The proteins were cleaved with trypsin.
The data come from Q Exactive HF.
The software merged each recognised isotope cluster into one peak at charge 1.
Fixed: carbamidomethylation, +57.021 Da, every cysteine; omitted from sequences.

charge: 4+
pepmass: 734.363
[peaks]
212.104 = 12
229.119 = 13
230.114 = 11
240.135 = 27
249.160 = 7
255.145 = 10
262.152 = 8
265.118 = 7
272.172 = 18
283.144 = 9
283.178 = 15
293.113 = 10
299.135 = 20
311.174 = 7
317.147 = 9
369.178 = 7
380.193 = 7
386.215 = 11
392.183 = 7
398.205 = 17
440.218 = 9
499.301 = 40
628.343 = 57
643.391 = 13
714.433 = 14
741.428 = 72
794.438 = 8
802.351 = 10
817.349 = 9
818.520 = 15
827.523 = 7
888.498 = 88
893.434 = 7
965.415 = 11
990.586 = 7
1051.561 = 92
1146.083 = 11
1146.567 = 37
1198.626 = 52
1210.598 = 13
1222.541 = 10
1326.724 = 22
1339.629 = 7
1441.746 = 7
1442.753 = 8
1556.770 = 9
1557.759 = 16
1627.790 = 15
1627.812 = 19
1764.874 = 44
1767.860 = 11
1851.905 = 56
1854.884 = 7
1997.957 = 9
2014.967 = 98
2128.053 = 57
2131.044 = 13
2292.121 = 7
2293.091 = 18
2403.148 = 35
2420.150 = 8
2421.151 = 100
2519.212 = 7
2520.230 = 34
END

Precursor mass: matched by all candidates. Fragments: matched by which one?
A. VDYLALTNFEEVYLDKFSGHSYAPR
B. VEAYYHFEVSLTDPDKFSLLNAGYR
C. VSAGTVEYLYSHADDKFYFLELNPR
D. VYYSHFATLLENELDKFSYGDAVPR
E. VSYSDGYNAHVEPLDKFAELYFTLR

Answer: C

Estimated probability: 99%
Marked peaks: [(212.104, "int NP"), (229.119, "int VE"), (230.114, "int AGT"), (240.135, "b3-H2O"), (255.145, "y2-NH3"), (265.118, "int EY-CO"), (272.172, "y2"), (293.113, "int EY"), (317.147, "int SAGT"), (386.215, "y3"), (392.183, "int VEY"), (398.205, "b5-H2O"), (440.218, "int YLY"), (499.301, "y4"), (628.343, "y5"), (741.428, "y6"), (888.498, "y7"), (1051.561, "y8"), (1198.626, "y9"), (1326.724, "y10"), (1441.746, "y11"), (1442.753, "y11+i"), (1556.770, "y12"), (1627.812, "y13"), (1764.874, "y14"), (1851.905, "y15"), (1997.957, "y16-NH3"), (2014.967, "y16"), (2128.053, "y17"), (2403.148, "y19-NH3"), (2420.150, "y19"), (2519.212, "y20")]